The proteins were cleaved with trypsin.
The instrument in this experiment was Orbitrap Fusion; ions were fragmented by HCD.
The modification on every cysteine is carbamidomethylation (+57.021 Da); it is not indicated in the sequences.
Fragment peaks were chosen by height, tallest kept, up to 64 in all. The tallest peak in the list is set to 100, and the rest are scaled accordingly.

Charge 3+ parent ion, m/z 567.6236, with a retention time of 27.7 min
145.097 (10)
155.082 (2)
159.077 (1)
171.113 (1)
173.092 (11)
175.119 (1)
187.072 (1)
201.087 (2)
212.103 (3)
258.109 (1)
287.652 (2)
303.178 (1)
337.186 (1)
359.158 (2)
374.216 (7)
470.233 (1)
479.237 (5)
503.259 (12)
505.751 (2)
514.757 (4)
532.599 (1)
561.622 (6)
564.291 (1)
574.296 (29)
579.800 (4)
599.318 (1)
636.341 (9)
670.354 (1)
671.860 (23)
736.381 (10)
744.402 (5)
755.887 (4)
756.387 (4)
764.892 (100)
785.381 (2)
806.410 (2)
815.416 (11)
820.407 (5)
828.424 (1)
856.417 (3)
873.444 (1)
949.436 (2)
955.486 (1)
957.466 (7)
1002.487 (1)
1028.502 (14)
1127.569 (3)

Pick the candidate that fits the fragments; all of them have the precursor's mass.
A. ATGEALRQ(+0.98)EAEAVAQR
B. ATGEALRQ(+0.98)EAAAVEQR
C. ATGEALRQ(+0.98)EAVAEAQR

The answer is C.

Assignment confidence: 99%
Ion assignments: y1 = 175.119 | y2 = 303.178 | y3 = 374.216 | y4 = 503.259 | y5 = 574.296 | y5^2 = 287.652 | y6^2 = 337.186 | y7 = 744.402 | y8 = 873.444 | y9 = 1002.487 | y10^2 = 579.800 | y11^2 = 636.341 | y12^2 = 671.860 | y13^2 = 736.381 | y14^2 = 764.892 | y15^2 = 815.416 | b2 = 173.092 | b4 = 359.158 | b8 = 828.424 | b9 = 957.466 | b9^2 = 479.237 | b10 = 1028.502 | b10^2 = 514.757 | b11 = 1127.569 | b11^2 = 564.291 | y8-NH3 = 856.417 | y14-H2O^2 = 755.887 | y15-H2O^2 = 806.410 | b2-H2O = 155.082 | b3-H2O = 212.103 | b9-H2O^2 = 470.233 | b10-H2O^2 = 505.751 | a2 = 145.097 | prec-H2O^3 = 561.622 | int(TG) = 159.077 | int(AV) = 171.113 | int(GE) = 187.072 | int(EA) = 201.087 | int(GEA) = 258.109 | y14-H2O^2 13C = 756.387